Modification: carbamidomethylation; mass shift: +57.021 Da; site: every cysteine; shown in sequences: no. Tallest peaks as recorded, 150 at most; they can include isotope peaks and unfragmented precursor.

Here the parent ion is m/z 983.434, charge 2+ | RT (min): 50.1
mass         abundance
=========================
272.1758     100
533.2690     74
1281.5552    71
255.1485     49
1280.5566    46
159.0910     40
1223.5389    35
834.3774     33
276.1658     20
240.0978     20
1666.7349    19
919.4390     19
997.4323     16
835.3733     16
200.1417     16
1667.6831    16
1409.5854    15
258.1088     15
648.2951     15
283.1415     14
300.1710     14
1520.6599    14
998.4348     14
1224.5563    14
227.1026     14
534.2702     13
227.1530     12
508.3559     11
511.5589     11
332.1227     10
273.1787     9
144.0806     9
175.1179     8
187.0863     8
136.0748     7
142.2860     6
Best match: WIEQEGPEYWDQETR
Probability: 0.99
Competing matches: none
Formula: C88H120N22O30; Intensity explained: 74%; Protein match: HLA class I histocompatibility antigen, A alpha chain (HLA-A, P04439); Taxon: Homo sapiens; Neutral mass: 1964.853 Da; Order not shown by the fragments: W1-I2, E3-Q4, P7-E8, Q12-E13
Fragment matches:
136.0748 → immonium Y
159.0910 → immonium W
175.1179 → y1
227.1026 → internal PE
240.0978 → internal EQ-H2O
258.1088 → internal EQ
272.1758 → a2
273.1787 → a2 isotope
276.1658 → y2
300.1710 → b2
533.2690 → y4
534.2702 → y4 isotope
648.2951 → y5
834.3774 → y6
835.3733 → y6 isotope
997.4323 → y7
998.4348 → y7 isotope
1223.5389 → y9
1280.5566 → y10
1281.5552 → y10 isotope
1409.5854 → y11
1520.6599 → y12-NH3

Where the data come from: Taxon: Homo sapiens. The study examines how intrinsic aging and photoaging change the proteomic composition of the human dermal extracellular matrix. Skin from six donors in two groups (likely young and aged) was sampled at the hip, the inner arm (sun-protected) and the forearm (sun-exposed). Each sample was split into sequential cellular, soluble ECM and insoluble ECM fractions, which were analysed separately. Experimental condition: material: skin, inner arm (sun-protected); extract: cellular fraction (NaCl/CHAPS). Enzyme used for proteolysis: trypsin. Instrument for these spectra: LTQ Orbitrap Velos.